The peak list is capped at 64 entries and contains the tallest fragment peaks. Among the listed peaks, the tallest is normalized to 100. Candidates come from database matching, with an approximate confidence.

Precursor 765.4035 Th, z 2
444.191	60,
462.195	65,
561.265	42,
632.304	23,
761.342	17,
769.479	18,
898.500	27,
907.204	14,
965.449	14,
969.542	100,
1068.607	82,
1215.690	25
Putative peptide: (+27.99)-ANTFVAEVLGLDPR (prob. 40%)
Annotation:
  898.50 y8
  969.54 y9
  1068.61 y10
  1215.69 y11
  462.20 b4
  561.27 b5
  632.30 b6
  761.34 b7
  444.19 b4-H2O

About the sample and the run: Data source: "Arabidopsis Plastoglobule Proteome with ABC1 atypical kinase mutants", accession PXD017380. Organism(s): Arabidopsis thaliana. Recorded for this sample: strain: Col-0; time: 2.5 weeks growth; medium: soil, 16 hour photoperiod. Proteolytic enzyme: trypsin. Source instrument: Q Exactive.